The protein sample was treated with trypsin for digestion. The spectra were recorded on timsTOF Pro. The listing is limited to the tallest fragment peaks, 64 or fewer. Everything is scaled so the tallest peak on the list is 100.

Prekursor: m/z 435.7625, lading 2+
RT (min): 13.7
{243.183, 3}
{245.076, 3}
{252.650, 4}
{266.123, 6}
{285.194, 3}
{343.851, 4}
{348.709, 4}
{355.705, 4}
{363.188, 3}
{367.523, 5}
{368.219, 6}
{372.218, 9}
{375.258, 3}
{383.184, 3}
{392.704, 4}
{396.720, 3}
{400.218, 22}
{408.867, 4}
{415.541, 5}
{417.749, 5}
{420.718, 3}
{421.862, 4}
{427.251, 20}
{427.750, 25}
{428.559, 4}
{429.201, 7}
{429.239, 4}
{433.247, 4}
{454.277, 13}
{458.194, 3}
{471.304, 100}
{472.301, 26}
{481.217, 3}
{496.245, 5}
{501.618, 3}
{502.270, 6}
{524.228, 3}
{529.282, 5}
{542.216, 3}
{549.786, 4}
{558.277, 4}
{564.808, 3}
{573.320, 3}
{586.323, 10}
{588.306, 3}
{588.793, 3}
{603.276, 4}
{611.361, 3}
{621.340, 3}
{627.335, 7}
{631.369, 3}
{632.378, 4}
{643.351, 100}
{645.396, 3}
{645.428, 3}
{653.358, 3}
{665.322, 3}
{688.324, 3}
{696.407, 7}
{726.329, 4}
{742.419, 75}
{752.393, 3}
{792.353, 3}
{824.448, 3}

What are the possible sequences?
KVGDPAKR 0.99

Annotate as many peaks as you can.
{"285.194": "b3", "348.709": "b7(2+)", "400.218": "b4", "427.251": "precursor-NH3(2+)", "454.277": "y4-NH3", "471.304": "y4", "586.323": "y5", "643.351": "y6", "696.407": "b7", "742.419": "y7"}

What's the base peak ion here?
Ion y4 is the peak at m/z 471.304: the last 4 residues (PAKR), charge 1+.

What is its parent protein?
Chaperone protein DnaK (dnaK, A0A076IPJ1), residues 49 to 56.

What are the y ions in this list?
y4, y5, y6 and y7.